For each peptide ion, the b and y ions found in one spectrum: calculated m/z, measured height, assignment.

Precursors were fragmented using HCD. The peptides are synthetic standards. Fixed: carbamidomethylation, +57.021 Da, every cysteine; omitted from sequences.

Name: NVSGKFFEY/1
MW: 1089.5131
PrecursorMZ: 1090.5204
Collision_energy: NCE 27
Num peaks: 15
182.081 1 y1
214.119 37 b2
301.151 13 b3
311.124 2 y2
358.172 10 b4
458.192 2 y3
486.267 33 b5
605.261 2 y4
633.336 100 b6
733.356 18 y5
780.404 53 b7
790.377 25 y6
877.409 42 y7
909.446 51 b8
976.477 5 y8

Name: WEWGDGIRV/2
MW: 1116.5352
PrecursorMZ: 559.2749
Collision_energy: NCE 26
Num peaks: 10
118.086 1 y1
274.187 5 y2
316.129 37 b2
401.714 4 y7²⁺
444.293 12 y4
500.735 1 b8²⁺
502.208 2 b3
616.341 40 y6
802.421 100 y7
931.463 19 y8

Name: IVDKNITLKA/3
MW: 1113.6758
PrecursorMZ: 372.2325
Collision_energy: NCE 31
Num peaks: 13
213.160 13 b2
218.150 100 y2
331.234 26 y3
394.255 18 y7²⁺
432.282 44 y4
451.769 33 y8²⁺
501.303 20 y9²⁺
545.366 15 y5
570.325 19 b5
659.409 36 y6
784.456 12 b7
787.504 17 y7
902.531 21 y8

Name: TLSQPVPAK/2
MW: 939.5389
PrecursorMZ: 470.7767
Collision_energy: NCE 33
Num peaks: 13
147.113 9 y1
215.139 28 b2
218.150 5 y2
256.166 1 y5²⁺
302.171 3 b3
315.203 100 y3
414.271 3 y4
430.230 1 b4
511.324 46 y5
527.282 1 b5
639.382 1 y6
726.414 48 y7
839.499 2 y8

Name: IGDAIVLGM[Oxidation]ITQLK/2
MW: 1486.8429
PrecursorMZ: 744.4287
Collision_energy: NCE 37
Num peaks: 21
147.113 10 y1
171.113 13 b2
260.197 16 y2
286.140 96 b3
357.177 100 b4
388.255 15 y3
460.268 1 y8²⁺
470.261 18 b5
489.303 38 y4
569.329 7 b6
602.387 11 y5
682.413 1 b7
739.435 1 b8
749.423 3 y6
806.444 22 y7
919.528 16 y8
1018.597 15 y9
1131.681 2 y10
1202.718 1 y11
1317.745 1 y12
1374.766 1 y13

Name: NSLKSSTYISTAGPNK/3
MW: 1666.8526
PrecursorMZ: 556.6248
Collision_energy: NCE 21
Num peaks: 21
147.113 1 y1
202.082 2 b2
294.161 6 y6²⁺
315.166 2 b3
337.677 17 y7²⁺
358.208 5 y3
394.219 11 y8²⁺
415.230 35 y4
441.222 16 b8²⁺
475.751 5 y9²⁺
486.267 29 y5
497.764 23 b9²⁺
541.280 13 b10²⁺
587.315 38 y6
674.347 100 y7
718.373 21 b7
733.896 7 y14²⁺
777.412 2 y15²⁺
787.431 18 y8
881.436 76 b8
994.520 13 b9

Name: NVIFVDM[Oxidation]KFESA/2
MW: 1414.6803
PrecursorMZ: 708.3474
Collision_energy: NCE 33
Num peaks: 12
177.087 15 y2
214.119 100 b2
327.203 44 b3
474.271 4 b4
581.293 10 y5
688.366 7 b6
728.328 10 y6
843.355 14 y7
942.424 13 y8
1089.492 18 y9
1110.565 5 b9
1202.576 7 y10

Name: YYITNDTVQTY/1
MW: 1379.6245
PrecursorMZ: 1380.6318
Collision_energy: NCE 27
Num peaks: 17
182.081 16 y1
283.129 5 y2
327.134 100 b2
411.187 35 y3
440.218 45 b3
510.256 5 y4
541.266 41 b4
611.304 4 y5
655.309 21 b5
726.330 4 y6
770.336 58 b6
871.383 55 b7
941.421 10 y8
970.452 47 b8
1054.505 5 y9
1098.510 23 b9
1199.558 16 b10